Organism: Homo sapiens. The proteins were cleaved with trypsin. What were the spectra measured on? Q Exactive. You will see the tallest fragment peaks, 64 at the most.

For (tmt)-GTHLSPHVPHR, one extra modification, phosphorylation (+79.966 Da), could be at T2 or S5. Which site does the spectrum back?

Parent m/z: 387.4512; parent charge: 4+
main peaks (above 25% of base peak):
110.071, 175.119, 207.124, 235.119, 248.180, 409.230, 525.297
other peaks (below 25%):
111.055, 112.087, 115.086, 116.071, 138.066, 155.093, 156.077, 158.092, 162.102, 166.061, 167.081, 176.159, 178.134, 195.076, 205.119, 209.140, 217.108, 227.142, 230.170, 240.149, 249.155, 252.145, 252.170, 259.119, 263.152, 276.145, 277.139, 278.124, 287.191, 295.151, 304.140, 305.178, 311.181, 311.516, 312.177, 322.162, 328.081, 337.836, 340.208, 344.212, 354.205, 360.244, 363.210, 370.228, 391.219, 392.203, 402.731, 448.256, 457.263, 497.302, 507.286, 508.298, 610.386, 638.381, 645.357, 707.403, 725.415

Take b3++ at 263.152, b3 at 525.297 and b4 at 638.381: this evidence fits S5 and not T2. Modification site S5, peptide (tmt)-GTHLS(ph)PHVPHR.

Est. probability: 99%
Peak identities: immonium H 110.071; immonium R-NH3 112.087; y1-NH3 158.092; y1 175.119; y3++ 205.119; internal PH-CO 207.124; cleaved tag 230.170; internal PH 235.119; b3++ 263.152; b1 287.191; y2-NH3 295.151; y2 312.177; b5-H3PO4++ 354.205; a2 360.244; b2-H2O 370.228; y3-H2O 391.219; y3-NH3 392.203; b6-H3PO4++ 402.731; y3 409.230; a3 497.302; b3-H2O 507.286; y4 508.298; b3 525.297; a4 610.386; b4 638.381; y5 645.357; b5-H3PO4 707.403